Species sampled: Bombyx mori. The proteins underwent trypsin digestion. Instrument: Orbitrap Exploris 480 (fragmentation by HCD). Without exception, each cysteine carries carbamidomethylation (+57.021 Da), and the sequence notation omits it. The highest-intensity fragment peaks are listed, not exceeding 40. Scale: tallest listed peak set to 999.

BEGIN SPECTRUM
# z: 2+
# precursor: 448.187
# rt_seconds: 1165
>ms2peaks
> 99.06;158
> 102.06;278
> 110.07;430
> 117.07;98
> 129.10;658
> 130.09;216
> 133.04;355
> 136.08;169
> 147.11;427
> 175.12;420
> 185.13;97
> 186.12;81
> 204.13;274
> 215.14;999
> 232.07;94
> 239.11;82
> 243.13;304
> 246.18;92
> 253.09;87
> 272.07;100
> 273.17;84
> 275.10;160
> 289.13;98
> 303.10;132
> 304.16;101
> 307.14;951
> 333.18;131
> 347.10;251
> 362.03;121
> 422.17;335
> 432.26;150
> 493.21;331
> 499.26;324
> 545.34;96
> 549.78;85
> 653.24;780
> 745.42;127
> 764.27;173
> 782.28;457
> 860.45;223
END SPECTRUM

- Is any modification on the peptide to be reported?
  No, nothing to report.

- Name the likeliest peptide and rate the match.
  #1 LECADCK	near certain, 99%

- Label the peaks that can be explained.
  {"147.11": "y1", "307.14": "y2", "422.17": "y3", "493.21": "y4", "653.24": "y5", "782.28": "y6", "243.13": "b2", "129.10": "y1-H2O", "130.09": "y1-NH3", "289.13": "y2-H2O", "764.27": "y6-H2O", "215.14": "a2", "232.07": "internal CA", "347.10": "internal CAD", "102.06": "immonium E", "133.04": "immonium C(cam)"}

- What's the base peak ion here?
  m/z 215.14, ion a2, the first 2 residues (LE), charge 1+, minus CO.